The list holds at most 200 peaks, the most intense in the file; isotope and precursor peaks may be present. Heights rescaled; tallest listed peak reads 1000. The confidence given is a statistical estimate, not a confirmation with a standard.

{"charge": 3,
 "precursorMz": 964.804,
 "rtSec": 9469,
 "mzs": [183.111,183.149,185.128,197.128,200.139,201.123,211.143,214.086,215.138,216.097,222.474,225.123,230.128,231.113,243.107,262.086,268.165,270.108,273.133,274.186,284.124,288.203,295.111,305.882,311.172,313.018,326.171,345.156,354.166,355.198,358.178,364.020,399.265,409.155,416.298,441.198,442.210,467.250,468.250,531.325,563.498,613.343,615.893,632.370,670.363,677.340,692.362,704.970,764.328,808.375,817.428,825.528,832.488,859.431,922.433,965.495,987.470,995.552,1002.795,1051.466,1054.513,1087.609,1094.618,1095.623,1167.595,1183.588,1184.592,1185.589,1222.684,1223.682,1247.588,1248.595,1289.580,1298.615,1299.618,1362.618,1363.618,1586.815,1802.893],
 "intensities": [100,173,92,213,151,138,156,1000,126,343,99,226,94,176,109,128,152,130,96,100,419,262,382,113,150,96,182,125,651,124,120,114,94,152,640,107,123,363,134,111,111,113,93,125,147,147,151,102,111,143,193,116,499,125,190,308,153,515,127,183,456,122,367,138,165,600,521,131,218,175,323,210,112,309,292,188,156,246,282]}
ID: FM(ox)NWDGPLLTDSGGYQVYSLTDLRK, probability 90%
Mods: oxidation on M2; Elemental formula: C130H194N32O41S; Theoretical neutral mass: 2891.3800 Da; Explained intensity: 27%; Backbone bonds with an ion: 11 of 24; Protein's organism: Chlorobaculum tepidum; Precursor neutral mass: 2891.390 Da
Labelled peaks: 416.298 -> y3, 995.552 -> y8, 832.488 -> y7, 295.111 -> b2, 1094.618 -> y9, 1802.893 -> y16, 1586.815 -> y14, 1222.684 -> y10, 231.113 -> b2-CH4SO, 1223.682 -> y10 iso1, 409.155 -> b3, 268.165 -> internal GPL, 200.139 -> y3-NH3^2, 1095.623 -> y9 iso1, 270.108 -> internal DGP, 632.370 -> y5, 345.156 -> b3-CH4SO, 531.325 -> y4

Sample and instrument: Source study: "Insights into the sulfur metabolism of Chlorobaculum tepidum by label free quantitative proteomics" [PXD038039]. Species of origin: Chlorobaculum tepidum TLS. Proteolysis was carried out with trypsin. Peptides were fragmented with HCD.